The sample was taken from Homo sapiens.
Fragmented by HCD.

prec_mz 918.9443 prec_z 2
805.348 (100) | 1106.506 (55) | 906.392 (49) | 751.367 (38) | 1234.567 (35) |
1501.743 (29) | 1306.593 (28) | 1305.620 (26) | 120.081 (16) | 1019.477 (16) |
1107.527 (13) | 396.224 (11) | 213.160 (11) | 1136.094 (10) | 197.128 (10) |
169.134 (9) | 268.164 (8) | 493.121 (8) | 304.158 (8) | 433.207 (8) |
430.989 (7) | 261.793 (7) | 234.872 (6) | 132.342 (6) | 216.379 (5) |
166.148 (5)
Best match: STFPVAQSLTPGSMEER
Probability correct: 99%
Could also be: none
Mods: none
Formula: C78H125N21O28S
Error: +0.9 ppm
Share of listed intensity explained: 80%
Bond coverage: 9 of 16
From protein: Spindle and centriole-associated protein 1 (SPICE1, Q8N0Z3)
Location: 714-730
Species: Homo sapiens
Neutral mass: 1835.874 Da
Ion assignments:
120.081 immonium F
169.134 int PV-CO
197.128 int PV
268.164 int PVA
304.158 y2
396.224 int PVAQ
433.207 b4
751.367 y14(2+)
805.348 y7
906.392 y8
1019.477 y9
1106.506 y10
1234.567 y11
1305.620 y12
1501.743 y14